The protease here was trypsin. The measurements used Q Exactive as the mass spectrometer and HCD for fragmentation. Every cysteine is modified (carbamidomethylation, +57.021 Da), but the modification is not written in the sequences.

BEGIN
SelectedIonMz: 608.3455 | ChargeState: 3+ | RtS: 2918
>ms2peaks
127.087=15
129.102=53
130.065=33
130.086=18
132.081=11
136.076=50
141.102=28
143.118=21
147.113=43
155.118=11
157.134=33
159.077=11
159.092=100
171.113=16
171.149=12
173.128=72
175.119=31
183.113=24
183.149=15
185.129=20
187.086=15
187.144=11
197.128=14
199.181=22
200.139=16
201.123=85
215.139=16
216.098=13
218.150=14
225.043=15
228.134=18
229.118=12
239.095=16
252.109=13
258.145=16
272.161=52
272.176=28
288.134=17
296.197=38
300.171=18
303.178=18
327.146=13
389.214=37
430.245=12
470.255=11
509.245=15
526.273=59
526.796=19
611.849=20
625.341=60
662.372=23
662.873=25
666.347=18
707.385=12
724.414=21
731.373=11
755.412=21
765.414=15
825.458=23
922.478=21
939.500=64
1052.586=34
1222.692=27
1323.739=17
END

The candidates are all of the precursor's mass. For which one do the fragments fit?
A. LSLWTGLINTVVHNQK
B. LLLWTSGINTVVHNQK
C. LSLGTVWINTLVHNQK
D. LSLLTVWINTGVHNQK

Answer A: LSLWTGLINTVVHNQK.

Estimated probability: 99%
Peak annotations: 147.113 y1 | 389.214 y3 | 526.273 y4 | 625.341 y5 | 724.414 y6 | 825.458 y7 | 939.500 y8 | 470.255 y8^2 | 1052.586 y9 | 526.796 y9^2 | 1222.692 y11 | 611.849 y11^2 | 1323.739 y12 | 662.372 y12^2 | 755.412 y13^2 | 201.123 b2 | 129.102 y1-H2O | 130.086 y1-NH3 | 258.145 y2-NH3 | 509.245 y4-NH3 | 707.385 y6-NH3 | 922.478 y8-NH3 | 183.113 b2-H2O | 296.197 b3-H2O | 173.128 a2 | 143.118 internal GL-CO | 159.077 internal TG | 171.113 internal GL | 200.139 internal IN-CO | 216.098 internal NT | 228.134 internal IN | 252.109 internal HN | 272.161 internal TGL | 272.176 internal LW-CO | 288.134 internal WT | 300.171 internal LW | 159.092 Imm-W | 662.873 y12^2+i